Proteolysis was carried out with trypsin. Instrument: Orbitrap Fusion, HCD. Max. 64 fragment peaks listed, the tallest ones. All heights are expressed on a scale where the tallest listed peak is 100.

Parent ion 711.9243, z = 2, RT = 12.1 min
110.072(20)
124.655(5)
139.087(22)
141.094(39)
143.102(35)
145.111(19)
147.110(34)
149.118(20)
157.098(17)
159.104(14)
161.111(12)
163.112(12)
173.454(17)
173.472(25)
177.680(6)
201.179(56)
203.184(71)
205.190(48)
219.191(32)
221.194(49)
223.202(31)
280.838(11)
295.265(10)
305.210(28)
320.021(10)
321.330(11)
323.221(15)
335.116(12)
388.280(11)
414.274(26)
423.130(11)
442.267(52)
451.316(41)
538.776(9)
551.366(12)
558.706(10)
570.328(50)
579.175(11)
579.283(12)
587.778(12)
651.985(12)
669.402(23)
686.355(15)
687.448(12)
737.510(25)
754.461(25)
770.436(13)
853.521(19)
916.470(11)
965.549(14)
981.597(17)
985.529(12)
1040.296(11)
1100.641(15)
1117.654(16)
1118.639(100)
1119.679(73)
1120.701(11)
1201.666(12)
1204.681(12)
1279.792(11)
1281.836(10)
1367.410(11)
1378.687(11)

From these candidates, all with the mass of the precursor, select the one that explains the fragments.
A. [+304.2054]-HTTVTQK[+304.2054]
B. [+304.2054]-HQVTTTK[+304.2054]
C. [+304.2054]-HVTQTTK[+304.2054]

Choice B ([+304.2054]-HQVTTTK[+304.2054]).

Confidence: 0.98
What each peak is:
442.267  b1
570.328  b2
451.316  y1
305.210  whole tag
414.274  a1
754.461  y4
669.402  b3
110.072  Imm-H
853.521  y5
981.597  y6
770.436  b4